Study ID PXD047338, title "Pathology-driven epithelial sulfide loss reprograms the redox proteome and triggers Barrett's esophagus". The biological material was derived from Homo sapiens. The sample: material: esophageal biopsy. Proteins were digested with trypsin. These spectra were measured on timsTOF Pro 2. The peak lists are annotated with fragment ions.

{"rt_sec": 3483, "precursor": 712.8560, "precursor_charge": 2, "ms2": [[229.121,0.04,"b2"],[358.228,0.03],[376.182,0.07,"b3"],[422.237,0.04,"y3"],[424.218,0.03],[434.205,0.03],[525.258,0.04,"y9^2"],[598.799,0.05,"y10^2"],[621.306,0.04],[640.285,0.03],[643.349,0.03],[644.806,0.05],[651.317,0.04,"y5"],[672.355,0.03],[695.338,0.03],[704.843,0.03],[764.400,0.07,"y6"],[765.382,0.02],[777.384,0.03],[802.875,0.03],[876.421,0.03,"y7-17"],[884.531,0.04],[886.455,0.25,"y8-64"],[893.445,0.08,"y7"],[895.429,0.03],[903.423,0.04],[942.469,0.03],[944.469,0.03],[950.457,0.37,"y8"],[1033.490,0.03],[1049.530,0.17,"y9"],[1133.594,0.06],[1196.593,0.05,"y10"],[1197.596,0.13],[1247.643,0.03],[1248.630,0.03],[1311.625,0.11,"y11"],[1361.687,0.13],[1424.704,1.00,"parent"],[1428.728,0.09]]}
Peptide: IDFVGELNDKM[+15.9949]K (99%)
PTMs: oxidation on M11; Monoisotopic mass: 1423.7017 Da; Explained intensity: 69%; Bonds covered: 8 of 11; Order not fixed by the main ion series: N8-D9, K10-K12